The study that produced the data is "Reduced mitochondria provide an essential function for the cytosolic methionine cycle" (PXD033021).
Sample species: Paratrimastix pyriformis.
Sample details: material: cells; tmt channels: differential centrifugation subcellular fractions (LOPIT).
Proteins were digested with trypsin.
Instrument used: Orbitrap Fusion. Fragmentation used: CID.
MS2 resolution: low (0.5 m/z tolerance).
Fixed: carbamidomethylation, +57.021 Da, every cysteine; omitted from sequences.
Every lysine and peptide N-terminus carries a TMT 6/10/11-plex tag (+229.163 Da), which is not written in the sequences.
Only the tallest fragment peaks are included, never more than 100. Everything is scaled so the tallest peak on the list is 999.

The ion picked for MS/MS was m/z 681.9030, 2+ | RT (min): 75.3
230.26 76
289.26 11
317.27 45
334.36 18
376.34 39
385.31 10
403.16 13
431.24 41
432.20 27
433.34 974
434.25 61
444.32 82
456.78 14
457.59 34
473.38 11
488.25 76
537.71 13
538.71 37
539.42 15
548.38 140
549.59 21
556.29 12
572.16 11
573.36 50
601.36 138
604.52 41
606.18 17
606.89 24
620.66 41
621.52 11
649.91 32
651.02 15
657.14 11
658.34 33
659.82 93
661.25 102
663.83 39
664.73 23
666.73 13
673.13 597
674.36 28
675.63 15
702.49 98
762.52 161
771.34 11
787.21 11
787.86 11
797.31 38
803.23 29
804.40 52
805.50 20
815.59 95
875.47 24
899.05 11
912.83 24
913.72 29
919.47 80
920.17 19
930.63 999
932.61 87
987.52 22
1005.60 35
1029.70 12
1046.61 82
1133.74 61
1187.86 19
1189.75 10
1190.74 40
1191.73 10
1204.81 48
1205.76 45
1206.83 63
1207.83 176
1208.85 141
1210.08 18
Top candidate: SNGLTIDGK (prob. 99%)
Modifications: only the fixed ones | Elemental formula: C53[13C]8H105N13[15N]2O19 | Calculated mass: 1361.7920 Da | Intensity explained: 67% | Bond coverage: 8 of 8 | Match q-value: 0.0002 | Protein: RRM domain-containing protein (PAPYR_634, A0ABQ8UU42) | Location: 361-369
Annotated peaks: b7 (930.63); y2 (433.34); p-18^2+ (673.13); y5 (762.52); y3 (548.38); b4 (601.36); y4 (661.25); b5 (702.49); b6 (815.59); y7 (932.61); y8 (1046.61); b3 (488.25); y2 isotope (434.25); a4 (573.36); b1 (317.27); b2 (431.24); y1 (376.34); y6 (875.47); b8 (987.52)